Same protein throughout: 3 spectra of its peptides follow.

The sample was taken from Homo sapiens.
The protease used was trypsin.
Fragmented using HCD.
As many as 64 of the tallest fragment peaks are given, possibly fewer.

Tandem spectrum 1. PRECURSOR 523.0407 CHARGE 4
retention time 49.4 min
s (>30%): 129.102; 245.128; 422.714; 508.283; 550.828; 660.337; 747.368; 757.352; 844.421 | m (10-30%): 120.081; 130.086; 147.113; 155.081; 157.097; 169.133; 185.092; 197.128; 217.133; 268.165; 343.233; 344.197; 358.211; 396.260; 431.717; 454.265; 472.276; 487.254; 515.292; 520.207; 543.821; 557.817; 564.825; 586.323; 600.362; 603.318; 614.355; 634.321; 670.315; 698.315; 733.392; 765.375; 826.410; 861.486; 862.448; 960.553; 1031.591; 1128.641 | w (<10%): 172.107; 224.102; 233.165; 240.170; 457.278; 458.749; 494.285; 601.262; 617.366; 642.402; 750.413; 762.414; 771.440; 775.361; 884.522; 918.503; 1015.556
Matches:
1. VPFLEFKVPGIPSGMETLK	high, 98%
Identified fragments:
422.714,y(8)-H2O++
747.368,y(7)-H2O
660.337,y(6)-H2O
844.421,y(8)-H2O
245.128,internal PF
129.102,y(1)-H2O
217.133,internal PF-CO
155.081,internal PG
472.276,y(4)-H2O
487.254,internal PFLE
197.128,b(2)
614.355,b(11)++
147.113,y(1)
557.817,b(10)++
431.717,y(8)++
169.133,a(2)
861.486,b(7)
268.165,internal PGI
120.081,imm F
343.233,y(3)-H2O
358.211,internal PFL
634.321,internal PFLEF
130.086,y(1)-NH3
586.323,b(5)
157.097,internal PS-CO
185.092,internal PS
960.553,b(8)
344.197,b(3)
603.318,y(5)-H2O
765.375,y(7)
733.392,b(6)
762.414,internal PFLEFK
457.278,b(4)

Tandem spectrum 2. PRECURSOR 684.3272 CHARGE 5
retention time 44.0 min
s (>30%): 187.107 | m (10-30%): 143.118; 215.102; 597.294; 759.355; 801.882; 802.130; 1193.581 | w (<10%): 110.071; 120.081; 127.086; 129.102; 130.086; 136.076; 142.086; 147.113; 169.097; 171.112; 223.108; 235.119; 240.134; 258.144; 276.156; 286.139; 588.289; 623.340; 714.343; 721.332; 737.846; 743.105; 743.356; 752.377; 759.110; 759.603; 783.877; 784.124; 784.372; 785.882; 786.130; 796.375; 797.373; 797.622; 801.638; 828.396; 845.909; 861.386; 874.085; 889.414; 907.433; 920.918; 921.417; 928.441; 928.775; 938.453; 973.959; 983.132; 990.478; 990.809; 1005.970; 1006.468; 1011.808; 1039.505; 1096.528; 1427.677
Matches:
1. DVAVSYYHFYHM[Oxidation]AKVYPHPGTWESFLEK	high, 99%
Identified fragments:
187.107,a(2)
597.294,y(10)++
215.102,b(2)
143.118,internal VA-CO
1193.581,y(10)
1011.808,y(24)+++
286.139,b(3)
171.112,internal VA
258.144,a(3)
928.775,y(22)+++ M+1
588.289,y(10)-H2O++
874.085,y(21)+++
136.076,imm Y
147.113,y(1)
1096.528,y(9)
938.453,y(7)
623.340,y(5)
110.071,imm H
714.343,y(12)++
129.102,y(1)-H2O
276.156,y(2)
120.081,imm F
752.377,y(6)
1039.505,y(8)
928.441,y(22)+++
889.414,b(22)+++
130.086,y(1)-NH3
828.396,y(20)+++
235.119,internal PH
1427.677,y(12)

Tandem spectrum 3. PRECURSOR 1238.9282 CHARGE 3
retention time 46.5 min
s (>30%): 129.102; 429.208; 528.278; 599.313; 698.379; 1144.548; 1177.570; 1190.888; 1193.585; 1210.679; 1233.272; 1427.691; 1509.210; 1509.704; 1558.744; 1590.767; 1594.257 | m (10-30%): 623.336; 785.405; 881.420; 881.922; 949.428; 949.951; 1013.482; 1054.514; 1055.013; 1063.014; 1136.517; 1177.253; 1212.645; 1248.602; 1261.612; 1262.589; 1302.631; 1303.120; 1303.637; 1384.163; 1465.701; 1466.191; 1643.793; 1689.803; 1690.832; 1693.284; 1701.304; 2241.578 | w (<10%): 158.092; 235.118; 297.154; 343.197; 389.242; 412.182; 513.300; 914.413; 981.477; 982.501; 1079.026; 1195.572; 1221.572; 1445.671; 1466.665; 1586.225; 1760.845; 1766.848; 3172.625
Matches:
1. NAKDVAVSYYHFYHMAKVYPHPGTWESFLEK	high, 99%
Identified fragments:
1509.704,y(24)++ M+1
1427.691,y(12)
1193.585,y(10)
429.208,b(4)
129.102,y(1)-H2O
1144.548,b(19)++
1509.210,y(24)++
1233.272,prec-NH3+++
528.278,b(5)
1590.767,y(13)
599.313,b(6)
1594.257,y(26)++
1558.744,b(13)
698.379,b(7)
1701.304,y(28)++
1466.191,y(23)++ M+1
623.336,y(5)
1013.482,b(17)++
1248.602,b(11)
1384.163,y(22)++
1261.612,b(21)++
1055.013,b(18)-NH3++ M+1
949.428,b(16)++
1643.793,y(27)++
1054.514,b(18)-NH3++
1689.803,y(14)
785.405,b(8)
1302.631,y(21)++
1063.014,b(18)++
1465.701,y(23)++
412.182,b(4)-NH3
158.092,a(2)
389.242,y(3)
297.154,b(3)-NH3
1079.026,y(18)++
235.118,internal PH
343.197,internal KDV

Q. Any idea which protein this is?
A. Sulfotransferase 1A2 (SULT1A2, P50226).

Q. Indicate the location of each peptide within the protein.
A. VPFLEFKVPGIPSGMETLK (79-97), NAKDVAVSYYHFYHMAKVYPHPGTWESFLEK (131-161), DVAVSYYHFYHMAKVYPHPGTWESFLEK (134-161).

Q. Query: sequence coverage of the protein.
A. 50 of 295 residues, which is 17%.